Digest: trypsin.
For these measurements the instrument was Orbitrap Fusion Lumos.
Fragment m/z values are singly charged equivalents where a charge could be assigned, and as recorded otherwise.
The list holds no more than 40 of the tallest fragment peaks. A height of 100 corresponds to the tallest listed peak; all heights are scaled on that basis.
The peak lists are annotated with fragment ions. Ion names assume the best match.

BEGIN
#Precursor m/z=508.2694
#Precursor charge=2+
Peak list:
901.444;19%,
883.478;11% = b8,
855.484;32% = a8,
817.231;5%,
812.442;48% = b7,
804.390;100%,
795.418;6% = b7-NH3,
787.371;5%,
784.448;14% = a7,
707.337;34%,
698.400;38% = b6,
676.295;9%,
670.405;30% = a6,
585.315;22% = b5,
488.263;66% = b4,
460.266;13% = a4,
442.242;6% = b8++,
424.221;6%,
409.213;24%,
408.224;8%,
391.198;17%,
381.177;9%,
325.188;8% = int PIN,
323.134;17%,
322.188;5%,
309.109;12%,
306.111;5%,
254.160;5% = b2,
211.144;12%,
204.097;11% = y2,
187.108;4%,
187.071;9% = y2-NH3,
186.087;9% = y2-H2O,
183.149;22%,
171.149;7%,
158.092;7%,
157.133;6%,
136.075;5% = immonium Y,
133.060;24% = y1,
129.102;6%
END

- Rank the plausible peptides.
  RPYAPINAN (confidence 0.99)

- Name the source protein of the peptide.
  Metastasis-associated protein MTA2 (Mta2, Q9R190), residues 481 to 489.